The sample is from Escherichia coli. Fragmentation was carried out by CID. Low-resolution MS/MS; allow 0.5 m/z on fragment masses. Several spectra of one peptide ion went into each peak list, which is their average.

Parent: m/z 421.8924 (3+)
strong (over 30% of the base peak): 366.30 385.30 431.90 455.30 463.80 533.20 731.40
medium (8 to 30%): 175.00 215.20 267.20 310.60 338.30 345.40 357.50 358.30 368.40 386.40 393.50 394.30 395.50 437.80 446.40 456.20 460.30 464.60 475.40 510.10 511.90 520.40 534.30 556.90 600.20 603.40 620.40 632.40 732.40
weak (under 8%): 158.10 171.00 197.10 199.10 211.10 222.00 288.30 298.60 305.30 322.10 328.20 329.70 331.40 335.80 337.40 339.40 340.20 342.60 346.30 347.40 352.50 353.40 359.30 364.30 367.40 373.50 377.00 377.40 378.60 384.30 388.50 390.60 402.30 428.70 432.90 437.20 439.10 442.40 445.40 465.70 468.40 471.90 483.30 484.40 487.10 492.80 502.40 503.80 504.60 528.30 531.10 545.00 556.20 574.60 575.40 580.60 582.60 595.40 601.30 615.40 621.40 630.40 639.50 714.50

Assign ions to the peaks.
175.00 → y1 +R
288.30 → y2 +L
345.40 → y3 +G
402.30 → y4 +G
533.20 → y5 +M
267.20 → y5++
463.80 → y8++ +HQQ
520.40 → y9++ +I
338.30 → b3 +E(pyro)II
475.40 → b4 +H
603.40 → b5 +Q
731.40 → b6 +Q
366.30 → b6++
431.90 → b7++ +M
460.30 → b8++ +G
357.50 → b6-H2O++
385.30 → y10+++ or y4-NH3
534.30 → y5 iso1
732.40 → b6 iso1

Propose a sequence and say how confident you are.
E(pyro)IIHQQMGGLR
How sure: 99%

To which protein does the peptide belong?
Inosine-5'-monophosphate dehydrogenase (guaB, P0ADG7), residues 429 to 439.

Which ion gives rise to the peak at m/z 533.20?
At m/z 533.20: y5, corresponding to the last 5 residues (MGGLR), charge 1+.